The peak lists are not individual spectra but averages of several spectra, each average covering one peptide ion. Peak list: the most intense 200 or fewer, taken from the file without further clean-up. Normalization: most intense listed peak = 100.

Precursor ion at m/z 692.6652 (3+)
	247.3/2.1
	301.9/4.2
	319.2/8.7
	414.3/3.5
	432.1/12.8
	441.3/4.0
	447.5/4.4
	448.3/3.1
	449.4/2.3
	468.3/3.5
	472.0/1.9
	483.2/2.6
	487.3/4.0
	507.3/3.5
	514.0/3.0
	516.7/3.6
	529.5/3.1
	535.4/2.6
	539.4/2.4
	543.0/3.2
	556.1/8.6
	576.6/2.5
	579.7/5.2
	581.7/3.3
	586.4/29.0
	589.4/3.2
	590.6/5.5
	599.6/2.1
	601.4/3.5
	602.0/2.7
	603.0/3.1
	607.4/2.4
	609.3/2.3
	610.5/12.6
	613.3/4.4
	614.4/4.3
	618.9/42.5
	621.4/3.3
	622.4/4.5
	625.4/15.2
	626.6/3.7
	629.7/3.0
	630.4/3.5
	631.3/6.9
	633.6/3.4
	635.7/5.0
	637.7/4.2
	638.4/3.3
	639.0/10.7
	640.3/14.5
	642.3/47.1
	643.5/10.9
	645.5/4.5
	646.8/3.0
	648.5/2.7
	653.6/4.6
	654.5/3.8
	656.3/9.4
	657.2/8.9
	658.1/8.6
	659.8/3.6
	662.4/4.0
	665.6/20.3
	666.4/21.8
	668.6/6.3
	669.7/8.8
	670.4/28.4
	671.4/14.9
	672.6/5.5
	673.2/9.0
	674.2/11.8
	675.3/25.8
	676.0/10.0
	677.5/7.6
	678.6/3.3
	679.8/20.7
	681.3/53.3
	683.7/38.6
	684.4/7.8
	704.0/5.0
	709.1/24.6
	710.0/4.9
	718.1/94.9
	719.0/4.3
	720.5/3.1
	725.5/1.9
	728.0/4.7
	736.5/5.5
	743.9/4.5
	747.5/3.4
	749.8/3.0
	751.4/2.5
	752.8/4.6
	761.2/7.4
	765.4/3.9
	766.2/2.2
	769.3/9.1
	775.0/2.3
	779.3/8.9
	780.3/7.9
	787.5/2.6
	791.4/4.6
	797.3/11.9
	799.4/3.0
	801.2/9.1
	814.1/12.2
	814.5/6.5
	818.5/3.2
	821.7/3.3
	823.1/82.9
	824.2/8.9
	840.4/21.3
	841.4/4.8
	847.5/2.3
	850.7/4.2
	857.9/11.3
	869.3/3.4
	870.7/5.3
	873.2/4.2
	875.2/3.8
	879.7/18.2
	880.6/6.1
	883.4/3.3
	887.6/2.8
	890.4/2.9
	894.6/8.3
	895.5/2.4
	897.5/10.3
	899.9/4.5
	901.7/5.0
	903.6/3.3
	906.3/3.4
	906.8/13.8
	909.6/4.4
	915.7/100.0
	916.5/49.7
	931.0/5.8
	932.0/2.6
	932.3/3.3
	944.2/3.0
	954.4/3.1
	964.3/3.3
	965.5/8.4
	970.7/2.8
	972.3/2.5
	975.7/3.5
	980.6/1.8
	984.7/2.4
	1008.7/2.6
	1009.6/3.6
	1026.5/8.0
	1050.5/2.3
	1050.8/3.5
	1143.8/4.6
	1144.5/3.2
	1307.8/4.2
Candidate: NGM[+15.9949]LPIPTPIEQVNDM[+15.9949]M[+15.9949]K - very strong, 99%
Share of listed intensity explained: 31% | Bond coverage: 11 of 17 | From protein: 3-isopropylmalate dehydratase (leu2, O14289) | Location: 650-667 | Residues the ladder does not order: N1-M3, P5-I6, P9-I10, D15-M17
Labelled peaks: y4 (556.1) | y5 (670.4) | y6 (769.3) | y7 (897.5) | y8 (1026.5) | y10++ (618.9) | y11++ (669.7) | y12++ (718.1) | y14++ (823.1) | y15++ (879.7) | b3 (319.2) | b4 (432.1) | b6 (642.3) | b8 (840.4) | b10 (1050.5) | b17++ (965.5) | y14-H2O++ (814.1) | y5 iso1 (671.4) | b8 iso1 (841.4)

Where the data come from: This sample is of Schizosaccharomyces pombe origin. The peptide ions were fragmented by CID. MS2 resolution: low (0.5 m/z tolerance).